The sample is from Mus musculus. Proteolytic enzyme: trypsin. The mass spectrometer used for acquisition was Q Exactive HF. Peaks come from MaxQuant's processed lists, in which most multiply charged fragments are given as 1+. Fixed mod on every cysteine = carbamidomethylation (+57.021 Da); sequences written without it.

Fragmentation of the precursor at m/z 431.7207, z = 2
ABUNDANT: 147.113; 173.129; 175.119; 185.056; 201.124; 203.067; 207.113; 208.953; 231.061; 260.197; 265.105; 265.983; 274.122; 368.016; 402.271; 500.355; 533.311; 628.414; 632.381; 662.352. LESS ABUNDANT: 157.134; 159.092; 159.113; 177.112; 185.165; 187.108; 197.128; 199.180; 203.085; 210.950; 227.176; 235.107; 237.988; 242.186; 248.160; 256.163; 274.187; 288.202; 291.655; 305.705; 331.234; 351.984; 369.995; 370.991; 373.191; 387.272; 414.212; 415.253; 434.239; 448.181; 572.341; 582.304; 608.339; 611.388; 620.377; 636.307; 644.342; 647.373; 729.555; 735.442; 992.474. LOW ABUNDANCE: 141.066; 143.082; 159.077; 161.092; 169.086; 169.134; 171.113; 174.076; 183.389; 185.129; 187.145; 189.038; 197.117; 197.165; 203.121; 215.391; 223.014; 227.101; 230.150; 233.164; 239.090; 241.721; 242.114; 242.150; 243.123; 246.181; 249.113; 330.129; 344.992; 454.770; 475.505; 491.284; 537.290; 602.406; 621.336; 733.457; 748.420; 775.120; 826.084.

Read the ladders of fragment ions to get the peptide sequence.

With m/z 431.7207 and charge 2+, the precursor has a neutral mass of 861.427 Da.

y ladder, read from the C-terminal end, beginning with water plus a proton (19.018):
y1 147.113: +128.095 = K
y2 260.197: +113.084 = L/I
y3 331.234: +71.037 = A
y4 402.271: +71.037 = A
y5 533.311: +131.040 = M
y6 632.381: +99.070 = V
Interval from the last y ion to the full peptide (MH+): 230.05 = maybe D + D

With a proton (1.007) as the starting point, the b ladder from the N-terminus reads:
b2 231.061: +230.054 = maybe D + D
b3 330.129: +99.068 = V

Partial sequence: (230.054 Da)VMAALK. I and L are not distinguished.

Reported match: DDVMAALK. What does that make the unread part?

DD accounts for the 230.054 gap (calc. 230.054).
Total: 861.427 Da calculated, 861.427 Da from the precursor.

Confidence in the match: firm
Fragment matches: {"y1": 147.113, "a2": 203.067, "b2": 231.061, "y2-H2O": 242.186, "internal-AAL": 256.163, "y2": 260.197, "internal-MAA": 274.122, "b3": 330.129, "y3": 331.234, "internal-VMAA": 373.191, "y4": 402.271, "y5": 533.311, "y6": 632.381}